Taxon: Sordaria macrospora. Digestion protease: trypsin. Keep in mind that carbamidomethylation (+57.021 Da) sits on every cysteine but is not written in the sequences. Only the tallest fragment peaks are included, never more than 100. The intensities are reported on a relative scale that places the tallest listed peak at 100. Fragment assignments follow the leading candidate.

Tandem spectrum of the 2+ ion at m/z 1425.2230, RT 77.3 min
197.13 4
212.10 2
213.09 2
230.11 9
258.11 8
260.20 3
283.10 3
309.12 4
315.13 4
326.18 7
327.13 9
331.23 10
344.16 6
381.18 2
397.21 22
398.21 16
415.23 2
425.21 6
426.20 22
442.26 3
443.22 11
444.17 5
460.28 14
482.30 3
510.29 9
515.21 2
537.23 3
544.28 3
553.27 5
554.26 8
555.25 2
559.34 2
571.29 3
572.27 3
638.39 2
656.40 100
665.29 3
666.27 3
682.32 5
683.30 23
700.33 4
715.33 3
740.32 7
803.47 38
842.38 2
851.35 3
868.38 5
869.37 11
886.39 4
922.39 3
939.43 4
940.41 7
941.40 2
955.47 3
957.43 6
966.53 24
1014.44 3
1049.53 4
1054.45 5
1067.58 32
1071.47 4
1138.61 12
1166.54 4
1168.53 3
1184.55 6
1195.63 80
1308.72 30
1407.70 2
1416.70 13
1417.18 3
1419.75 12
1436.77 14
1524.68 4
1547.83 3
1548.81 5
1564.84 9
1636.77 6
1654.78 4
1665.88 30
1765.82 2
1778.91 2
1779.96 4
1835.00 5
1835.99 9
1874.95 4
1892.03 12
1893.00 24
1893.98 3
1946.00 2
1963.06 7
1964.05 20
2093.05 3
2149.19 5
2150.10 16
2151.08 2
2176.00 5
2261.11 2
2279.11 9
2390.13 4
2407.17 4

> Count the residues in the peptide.
Residue count: 27.

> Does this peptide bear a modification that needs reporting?
No, nothing to report.

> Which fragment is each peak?
260.20: y2 +IK, 331.23: y3 +A, 460.28: y4 +E, 559.34: y5 +V, 656.40: y6 +P, 803.47: y7 +F, 966.53: y8 +Y, 1067.58: y9 +T, 1138.61: y10 +A, 1195.63: y11 +G, 1308.72: y12 +I, 1436.77: y13 +Q, 1564.84: y14 +Q, 1665.88: y15 +T, 1835.99: y17 +GI, 1893.00: y18 +G, 1964.05: y19 +A, 2150.10: y21 +GE, 230.11: b2 +QT, 344.16: b3 +N, 443.22: b4 +V, 571.29: b5 +Q, 700.33: b6 +E, 886.39: b8 +GE, 957.43: b9 +A, 1014.44: b10 +G, 1071.47: b11 +G, 1184.55: b12 +I, 1654.78: b16, 2390.13: b23, 442.26: y4-H2O, 638.39: y6-H2O, 1419.75: y13-NH3, 1547.83: y14-NH3, 2261.11: y22-H2O, 212.10: b2-H2O, 213.09: b2-NH3, 327.13: b3-NH3, 425.21: b4-H2O, 426.20: b4-NH3, 553.27: b5-H2O, 554.26: b5-NH3, 682.32: b6-H2O, 683.30: b6-NH3, 740.32: b7-NH3, 868.38: b8-H2O, 869.37: b8-NH3, 939.43: b9-H2O, 940.41: b9-NH3, 1054.45: b11-NH3, 1166.54: b12-H2O, 1524.68: b15-NH3, 1636.77: b16-H2O, 1765.82: b18-NH3, 2176.00: b21-H2O, 415.23: a4, 1416.70: prec-NH3^2+, 197.13: PV internal, 258.11: QE internal, 315.13: QEG internal, 397.21: PVEA internal, 444.17: QEGE internal, 510.29: PVEAI internal

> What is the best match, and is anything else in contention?
QTNVQEGEAGGITQQIGATYFPVEAIK (prob. 99%)

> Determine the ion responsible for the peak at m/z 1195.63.
m/z 1195.63 represents y11, namely the last 11 residues (GATYFPVEAIK), charge 1+.

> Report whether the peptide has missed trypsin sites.
None.

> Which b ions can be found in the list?
b2, b3, b4, b5, b6, b8, b9, b10, b11, b12, b16 and b23.

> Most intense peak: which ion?
m/z: 656.40 | Ion: y6 | Description: the last 6 residues (PVEAIK), charge 1+